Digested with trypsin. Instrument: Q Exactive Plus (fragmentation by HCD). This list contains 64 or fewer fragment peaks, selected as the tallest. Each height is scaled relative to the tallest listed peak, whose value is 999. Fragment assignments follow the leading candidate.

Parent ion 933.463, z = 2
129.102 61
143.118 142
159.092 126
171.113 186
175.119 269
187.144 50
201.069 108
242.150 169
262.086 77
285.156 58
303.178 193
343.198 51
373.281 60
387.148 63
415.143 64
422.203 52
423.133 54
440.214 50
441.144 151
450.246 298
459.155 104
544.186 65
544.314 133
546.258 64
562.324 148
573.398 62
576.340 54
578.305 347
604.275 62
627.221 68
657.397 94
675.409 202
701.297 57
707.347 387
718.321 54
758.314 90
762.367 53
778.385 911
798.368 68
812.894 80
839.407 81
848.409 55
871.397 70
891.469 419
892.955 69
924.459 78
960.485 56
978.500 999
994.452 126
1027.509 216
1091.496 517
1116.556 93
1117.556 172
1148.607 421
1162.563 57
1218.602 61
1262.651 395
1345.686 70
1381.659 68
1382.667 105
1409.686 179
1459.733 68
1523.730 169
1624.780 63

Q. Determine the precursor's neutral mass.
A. Neutral mass = 2 × (m/z − 1.00728) = 1864.911 Da.

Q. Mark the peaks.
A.
m/z 175.119: y1 +R
m/z 303.178: y2 +Q
m/z 450.246: y3 +F
m/z 578.305: y4 +Q
m/z 707.347: y5 +E
m/z 778.385: y6 +A
m/z 891.469: y7 +I
m/z 978.500: y8 +S
m/z 1148.607: y10 +GL
m/z 1262.651: y11 +N
m/z 1409.686: y12 +M[+15.9949]
m/z 1523.730: y13 +N
m/z 762.367: y13^2
m/z 1624.780: y14 +T
m/z 812.894: y14^2
m/z 848.409: y15^2 +A
m/z 171.113: b2 +GI
m/z 242.150: b3 +A
m/z 343.198: b4 +T
m/z 604.275: b6 +NM[+15.9949]
m/z 718.321: b7 +N
m/z 960.485: y8-H2O
m/z 1345.686: y12-CH4SO
m/z 1459.733: y13-CH4SO
m/z 839.407: y15-H2O^2
m/z 440.214: b5-NH3
m/z 701.297: b7-NH3
m/z 758.314: b8-NH3
m/z 871.397: b9-NH3
m/z 143.118: a2
m/z 924.459: precursor-H2O^2
m/z 262.086: int. NM[+15.9949]
m/z 285.156: int. NGL

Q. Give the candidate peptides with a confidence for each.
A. GIATNM[+15.9949]NGLSIAEQFQR, near certain

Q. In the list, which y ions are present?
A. y1, y2, y3, y4, y5, y6, y7, y8, y10, y11, y12, y13, y14 and y15.

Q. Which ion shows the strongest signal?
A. m/z 978.500 is labelled y8, which refers to the last 8 residues (SIAEQFQR), charge 1+.